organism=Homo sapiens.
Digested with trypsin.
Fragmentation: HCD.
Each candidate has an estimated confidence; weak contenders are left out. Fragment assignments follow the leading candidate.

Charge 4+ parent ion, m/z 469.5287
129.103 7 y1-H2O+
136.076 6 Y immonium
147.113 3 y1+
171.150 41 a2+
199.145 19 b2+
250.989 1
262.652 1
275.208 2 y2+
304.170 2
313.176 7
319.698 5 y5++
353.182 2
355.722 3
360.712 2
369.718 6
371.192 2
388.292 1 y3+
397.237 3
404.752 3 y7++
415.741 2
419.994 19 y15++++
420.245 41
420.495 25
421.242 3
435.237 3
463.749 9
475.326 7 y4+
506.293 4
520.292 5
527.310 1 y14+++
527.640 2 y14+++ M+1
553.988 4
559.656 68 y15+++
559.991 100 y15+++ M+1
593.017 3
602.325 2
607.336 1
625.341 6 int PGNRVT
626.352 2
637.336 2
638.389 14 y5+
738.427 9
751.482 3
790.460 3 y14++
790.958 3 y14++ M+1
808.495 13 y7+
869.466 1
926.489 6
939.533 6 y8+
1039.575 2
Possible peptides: {"VVPGNRVTIMGIYSIKK": 0.99}
Modifications: none | Calculated mass: 1874.0812 Da | Mass error: +2.4 ppm | Matched intensity: 68% | Cleavages seen: 9 of 16 | Organism: Homo sapiens | Residues the ladder does not order: G4-I9, G11-I12